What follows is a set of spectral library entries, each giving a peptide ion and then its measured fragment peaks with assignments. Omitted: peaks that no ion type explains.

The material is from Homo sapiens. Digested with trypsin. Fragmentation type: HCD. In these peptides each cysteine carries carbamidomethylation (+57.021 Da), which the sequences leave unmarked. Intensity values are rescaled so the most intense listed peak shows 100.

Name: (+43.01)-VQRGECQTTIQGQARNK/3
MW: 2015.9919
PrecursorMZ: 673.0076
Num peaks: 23
143.0815 4 b1
147.1135 3 y1
261.1564 4 y2
337.1909 6 y6++
401.2248 5 y7++
427.2379 7 b3
488.2882 6 y4
492.7192 22 b8-H2O++
543.2443 35 b9-H2O++
613.3067 22 b5
616.3502 17 y5
667.3320 20 parent-NH3+++
773.3359 19 b6
784.4141 23 y7-NH3
801.4330 100 y7
901.3950 31 b7
914.5240 42 y8
1002.4426 10 b8
1015.5662 25 y9
1085.4807 26 b9-H2O
1103.4916 39 b9
1216.5713 16 b10
1217.5781 18 b10 isotope
Est. probability: 99%